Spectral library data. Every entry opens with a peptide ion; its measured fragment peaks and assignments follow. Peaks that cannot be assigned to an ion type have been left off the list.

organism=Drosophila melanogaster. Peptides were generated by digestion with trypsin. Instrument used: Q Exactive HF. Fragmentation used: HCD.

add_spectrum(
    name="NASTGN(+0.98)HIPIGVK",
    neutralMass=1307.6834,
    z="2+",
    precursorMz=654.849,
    Mz=[110.072, 129.102, 130.086, 147.113, 158.092, 186.087, 255.109, 268.163, 303.203, 382.245, 513.339, 562.305, 626.424, 683.275, 935.535, 1123.620],
    intensity=[10, 34, 14, 43, 50, 40, 11, 6, 12, 7, 100, 11, 11, 7, 22, 9],
    label=["imm. H", "y1-H2O+", "y1-NH3+", "y1+", "a2+", "b2+", "b3-H2O+", "PIG internal", "y3+", "y7++", "y5+", "y11++", "y6+", "b7+", "y9+", "y11+"]
)
Chance of being right: 0.98

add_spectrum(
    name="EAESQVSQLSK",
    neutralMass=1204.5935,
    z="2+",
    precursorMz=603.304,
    Mz=[84.045, 102.055, 129.102, 173.092, 183.076, 201.086, 234.145, 312.119, 347.229, 386.223, 399.149, 562.318, 661.383, 876.471, 1005.526],
    intensity=[20, 55, 9, 39, 39, 23, 23, 43, 13, 10, 13, 100, 63, 43, 17],
    label=["imm. E-H2O", "a1+", "y1-H2O+", "a2+", "b2-H2O+", "b2+", "y2+", "b3-H2O+", "y3+", "y7-H2O++", "b4-H2O+", "y5+", "y6+", "y8+", "y9+"]
)
Chance of being right: 0.99

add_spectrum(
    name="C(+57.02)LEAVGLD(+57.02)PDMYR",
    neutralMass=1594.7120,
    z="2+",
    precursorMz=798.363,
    Mz=[133.043, 136.076, 175.119, 201.087, 243.134, 246.127, 274.122, 314.171, 338.182, 343.162, 375.171, 383.192, 403.165, 446.208, 456.191, 469.224, 474.202, 664.277, 681.306, 836.325, 853.354, 966.437, 1006.437, 1023.458, 1122.526, 1193.567, 1304.598, 1322.610],
    intensity=[11, 9, 10, 5, 3, 76, 36, 5, 4, 3, 3, 3, 46, 3, 4, 25, 24, 6, 18, 2, 21, 13, 3, 100, 39, 34, 4, 28],
    label=["a1+", "imm. Y", "y1+", "EA internal", "LE internal", "a2+", "b2+", "LEA internal", "y2+", "GLD(+57.02) internal", "a3+", "LD(+57.02)P internal", "b3+", "a4+", "b4-H2O+", "y3+", "b4+", "y5-NH3+", "y5+", "y6-NH3+", "y6+", "y7+", "y8-NH3+", "y8+", "y9+", "y10+", "y11-H2O+", "y11+"]
)
Chance of being right: 0.90

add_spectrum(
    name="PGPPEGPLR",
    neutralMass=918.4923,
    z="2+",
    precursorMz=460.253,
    Mz=[70.066, 84.045, 86.097, 102.056, 127.087, 155.082, 175.120, 187.072, 252.135, 288.205, 334.689, 383.216, 442.277, 571.316, 668.373, 765.430, 822.443],
    intensity=[79, 6, 100, 7, 14, 26, 7, 3, 2, 2, 20, 65, 13, 5, 29, 3, 9],
    label=["imm. P", "imm. E-H2O", "imm. L/I", "imm. E", "a2+", "b2+", "y1+", "EG internal", "b3+", "y2+", "y6++", "y7++", "y4+", "y5+", "y6+", "y7+", "y8+"]
)
Chance of being right: 0.99